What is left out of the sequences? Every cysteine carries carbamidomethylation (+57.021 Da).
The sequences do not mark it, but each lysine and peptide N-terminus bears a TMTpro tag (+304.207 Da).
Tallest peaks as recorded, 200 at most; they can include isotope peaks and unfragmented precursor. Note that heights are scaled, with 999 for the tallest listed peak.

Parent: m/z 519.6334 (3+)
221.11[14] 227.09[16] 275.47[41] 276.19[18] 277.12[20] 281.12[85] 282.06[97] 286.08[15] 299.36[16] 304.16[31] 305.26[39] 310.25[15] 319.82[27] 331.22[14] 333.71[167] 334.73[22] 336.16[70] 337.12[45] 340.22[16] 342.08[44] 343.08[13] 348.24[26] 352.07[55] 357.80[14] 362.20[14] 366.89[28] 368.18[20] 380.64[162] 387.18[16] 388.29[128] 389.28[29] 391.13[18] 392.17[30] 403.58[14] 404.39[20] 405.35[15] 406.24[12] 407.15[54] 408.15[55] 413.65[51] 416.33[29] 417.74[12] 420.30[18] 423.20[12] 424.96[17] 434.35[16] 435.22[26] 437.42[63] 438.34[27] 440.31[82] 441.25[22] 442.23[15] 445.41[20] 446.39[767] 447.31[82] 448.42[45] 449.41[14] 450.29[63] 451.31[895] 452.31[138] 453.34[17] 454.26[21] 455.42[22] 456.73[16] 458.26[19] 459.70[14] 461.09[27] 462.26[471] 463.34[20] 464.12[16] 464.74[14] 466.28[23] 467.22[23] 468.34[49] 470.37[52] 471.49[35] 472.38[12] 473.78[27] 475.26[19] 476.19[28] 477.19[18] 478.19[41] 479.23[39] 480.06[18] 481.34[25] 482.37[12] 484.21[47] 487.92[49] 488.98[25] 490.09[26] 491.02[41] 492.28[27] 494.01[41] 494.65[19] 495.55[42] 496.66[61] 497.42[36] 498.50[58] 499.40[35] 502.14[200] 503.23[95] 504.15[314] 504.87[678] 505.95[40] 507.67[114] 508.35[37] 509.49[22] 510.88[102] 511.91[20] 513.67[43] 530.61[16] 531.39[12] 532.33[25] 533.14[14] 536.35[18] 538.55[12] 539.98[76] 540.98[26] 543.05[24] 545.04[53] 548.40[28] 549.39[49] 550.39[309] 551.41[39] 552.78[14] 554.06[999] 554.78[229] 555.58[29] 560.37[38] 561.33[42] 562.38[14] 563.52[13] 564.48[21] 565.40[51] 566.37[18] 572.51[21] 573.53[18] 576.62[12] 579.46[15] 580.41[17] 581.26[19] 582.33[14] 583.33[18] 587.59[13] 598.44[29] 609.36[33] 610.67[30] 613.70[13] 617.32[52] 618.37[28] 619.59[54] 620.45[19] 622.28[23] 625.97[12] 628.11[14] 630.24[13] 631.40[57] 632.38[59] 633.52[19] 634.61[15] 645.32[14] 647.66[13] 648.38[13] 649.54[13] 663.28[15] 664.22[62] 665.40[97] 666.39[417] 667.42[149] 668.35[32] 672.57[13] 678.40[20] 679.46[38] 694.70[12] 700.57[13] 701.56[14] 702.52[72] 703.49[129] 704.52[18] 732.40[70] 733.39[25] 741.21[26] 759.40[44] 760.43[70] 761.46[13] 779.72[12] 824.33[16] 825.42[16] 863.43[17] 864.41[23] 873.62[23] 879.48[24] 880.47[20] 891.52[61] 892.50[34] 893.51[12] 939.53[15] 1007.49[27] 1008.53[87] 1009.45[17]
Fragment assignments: b3 2+ or y3 2+ at 333.71, y5 2+ at 446.39, y1 at 451.31, b6 2+ at 504.15, y2 at 550.39, y2 13C at 551.41, b7 2+ at 554.06, b2 at 565.40, b2 13C at 566.37, y3 at 665.40, b3 at 666.39, b3 13C at 667.42, y5 at 891.52, b6 at 1007.49
Ranking:
1) M[+15.9949]ITPEDVK [99%]
Elemental formula: C56[13C]14H119N11[15N]4O21S
Precursor mass error: +0.4 ppm
Intensity explained: 37%
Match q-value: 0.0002
Protein: Recoverin (RCVRN, P35243)
Position in protein: 132-139
Neutral mass: 1555.878 Da
Residues the ladder does not order: M1-I2, P4-E5

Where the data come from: Sampled organism(s): Homo sapiens. Conditions of this sample: material: retina (macular punch inferior to fovea); mixed in multiplex: post-mortem interval 12 h and 18 h, 7 donors; fraction: high pH fraction 24% acetonitrile. Enzymatic digestion was performed using trypsin. Spectra were recorded on Orbitrap Eclipse using CID fragmentation. Low-resolution MS/MS; allow 0.5 m/z on fragment masses.